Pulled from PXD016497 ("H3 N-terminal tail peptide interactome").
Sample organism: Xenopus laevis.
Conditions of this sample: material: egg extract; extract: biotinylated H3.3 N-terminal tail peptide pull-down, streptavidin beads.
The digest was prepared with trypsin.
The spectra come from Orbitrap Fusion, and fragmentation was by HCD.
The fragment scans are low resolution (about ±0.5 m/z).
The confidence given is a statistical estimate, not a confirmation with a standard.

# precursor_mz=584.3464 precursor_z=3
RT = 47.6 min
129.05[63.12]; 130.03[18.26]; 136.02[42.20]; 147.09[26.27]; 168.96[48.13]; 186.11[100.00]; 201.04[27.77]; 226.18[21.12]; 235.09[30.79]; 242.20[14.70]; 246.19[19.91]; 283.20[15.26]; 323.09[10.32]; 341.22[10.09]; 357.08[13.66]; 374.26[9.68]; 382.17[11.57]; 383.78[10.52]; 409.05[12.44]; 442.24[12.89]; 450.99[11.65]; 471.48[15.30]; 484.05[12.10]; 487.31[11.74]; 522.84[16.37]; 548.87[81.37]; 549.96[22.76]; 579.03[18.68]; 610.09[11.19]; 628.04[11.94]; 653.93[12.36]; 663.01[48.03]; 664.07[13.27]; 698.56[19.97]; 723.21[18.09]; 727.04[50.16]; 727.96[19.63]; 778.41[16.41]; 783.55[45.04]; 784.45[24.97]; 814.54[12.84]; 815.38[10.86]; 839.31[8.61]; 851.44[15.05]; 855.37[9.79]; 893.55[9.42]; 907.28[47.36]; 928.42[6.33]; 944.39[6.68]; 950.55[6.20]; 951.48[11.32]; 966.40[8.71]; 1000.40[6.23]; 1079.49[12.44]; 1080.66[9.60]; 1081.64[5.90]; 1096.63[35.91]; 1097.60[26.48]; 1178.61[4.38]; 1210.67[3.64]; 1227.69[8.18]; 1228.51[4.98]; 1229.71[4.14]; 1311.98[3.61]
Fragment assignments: 147.09 is y1 +K | 246.19 is y2 +V | 374.26 is y3 +K | 487.31 is y4 +I | 814.54 is y7 +VID | 1096.63 is y10 +PGK | 548.87 is y10^2+ | 1227.69 is y11 +M | 663.01 is y12^2+ +P | 698.56 is y13^2+ +A | 727.04 is y14^2+ +G | 783.55 is y15^2+ +I | 522.84 is y15^3+ | 186.11 is b2 +GQ | 129.05 is y1-H2O | 1210.67 is y11-NH3 | 653.93 is y12-H2O^2+ | 168.96 is b2-NH3 | 1097.60 is y10 iso1 | 1228.51 is y11 iso1
Top candidate: GQIGAPMPGKVIDIKVK 0.99
Cleavages seen: 11 of 16
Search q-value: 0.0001
Protein's organism: Xenopus laevis
Observed mass: 1750.017 Da